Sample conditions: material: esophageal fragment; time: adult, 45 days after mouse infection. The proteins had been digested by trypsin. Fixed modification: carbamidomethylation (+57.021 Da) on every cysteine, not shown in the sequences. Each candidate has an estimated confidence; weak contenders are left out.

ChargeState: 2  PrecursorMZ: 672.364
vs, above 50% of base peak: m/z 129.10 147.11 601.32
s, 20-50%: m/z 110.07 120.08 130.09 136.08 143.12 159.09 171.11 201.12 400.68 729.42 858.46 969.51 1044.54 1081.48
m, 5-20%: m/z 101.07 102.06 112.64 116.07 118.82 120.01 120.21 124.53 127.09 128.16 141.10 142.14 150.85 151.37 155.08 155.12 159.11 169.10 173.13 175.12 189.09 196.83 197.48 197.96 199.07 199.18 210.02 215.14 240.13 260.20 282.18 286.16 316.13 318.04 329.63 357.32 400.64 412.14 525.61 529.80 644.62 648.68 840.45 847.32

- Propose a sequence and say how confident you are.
  LSVWEKPDELK
How sure: 0.99

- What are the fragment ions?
  immonium E	102.06
y(1)-H2O	129.10
y(1)-NH3	130.09
y(1)	147.11
immonium W	159.09
a(2)	173.13
b(2)	201.12
y(2)	260.20
b(3)-H2O	282.18
y(5)	601.32
y(6)	729.42
y(7)	858.46
y(8)	1044.54

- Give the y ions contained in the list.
  y1, y2, y5, y6, y7 and y8.